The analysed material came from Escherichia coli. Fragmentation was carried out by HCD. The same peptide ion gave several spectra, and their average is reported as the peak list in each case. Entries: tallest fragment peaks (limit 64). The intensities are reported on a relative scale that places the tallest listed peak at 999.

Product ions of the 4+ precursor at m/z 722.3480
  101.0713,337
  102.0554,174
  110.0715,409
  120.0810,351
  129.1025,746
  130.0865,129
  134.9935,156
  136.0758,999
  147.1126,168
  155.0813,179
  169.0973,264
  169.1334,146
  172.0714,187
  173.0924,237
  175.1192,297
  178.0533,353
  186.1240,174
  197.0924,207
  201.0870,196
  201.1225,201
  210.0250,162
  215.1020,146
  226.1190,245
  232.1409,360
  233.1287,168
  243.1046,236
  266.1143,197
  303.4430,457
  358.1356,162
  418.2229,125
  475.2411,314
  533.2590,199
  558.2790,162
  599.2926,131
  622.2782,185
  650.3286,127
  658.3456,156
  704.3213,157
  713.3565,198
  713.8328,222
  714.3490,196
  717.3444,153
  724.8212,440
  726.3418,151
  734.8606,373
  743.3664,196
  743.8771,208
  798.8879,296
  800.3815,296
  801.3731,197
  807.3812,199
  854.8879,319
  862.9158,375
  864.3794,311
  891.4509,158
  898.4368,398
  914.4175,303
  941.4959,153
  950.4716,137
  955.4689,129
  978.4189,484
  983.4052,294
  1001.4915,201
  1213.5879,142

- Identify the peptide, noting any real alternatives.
  NGADFGKLAIAHSADQQALNGGQM(ox)GWGR (99%)

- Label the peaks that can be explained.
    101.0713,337 [immonium Q]
  102.0554,174 [?]
  110.0715,409 [immonium H]
  120.0810,351 [immonium F]
  129.1025,746 [?]
  130.0865,129 [?]
  134.9935,156 [?]
  136.0758,999 [?]
  147.1126,168 [?]
  155.0813,179 [?]
  169.0973,264 [?]
  169.1334,146 [?]
  172.0714,187 [b2]
  173.0924,237 [?]
  175.1192,297 [y1]
  178.0533,353 [?]
  186.1240,174 [?]
  197.0924,207 [?]
  201.0870,196 [?]
  201.1225,201 [?]
  210.0250,162 [?]
  215.1020,146 [?]
  226.1190,245 [?]
  232.1409,360 [y2]
  233.1287,168 [?]
  243.1046,236 [b3]
  266.1143,197 [?]
  303.4430,457 [?]
  358.1356,162 [b4]
  418.2229,125 [y3]
  475.2411,314 [y4]
  533.2590,199 [?]
  558.2790,162 [y5-64]
  599.2926,131 [b18(3+)]
  622.2782,185 [y5]
  650.3286,127 [?]
  658.3456,156 [?]
  704.3213,157 [?]
  713.3565,198 [?]
  713.8328,222 [?]
  714.3490,196 [?]
  717.3444,153 [?]
  724.8212,440 [?]
  726.3418,151 [b15-17(2+)]
  734.8606,373 [b15(2+)]
  743.3664,196 [y7-64]
  743.8771,208 [?]
  798.8879,296 [b16(2+)]
  800.3815,296 [y8-64]
  801.3731,197 [y8-64 M+1]
  807.3812,199 [?]
  854.8879,319 [?]
  862.9158,375 [b17(2+)]
  864.3794,311 [y8]
  891.4509,158 [?]
  898.4368,398 [b18(2+)]
  914.4175,303 [y9-64]
  941.4959,153 [?]
  950.4716,137 [?]
  955.4689,129 [?]
  978.4189,484 [y9]
  983.4052,294 [?]
  1001.4915,201 [?]
  1213.5879,142 [?]

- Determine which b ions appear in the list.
  b2, b3, b4, b15, b16, b17 and b18.

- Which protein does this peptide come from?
  Chaperone SurA (surA, P0ABZ6), residues 208 to 235.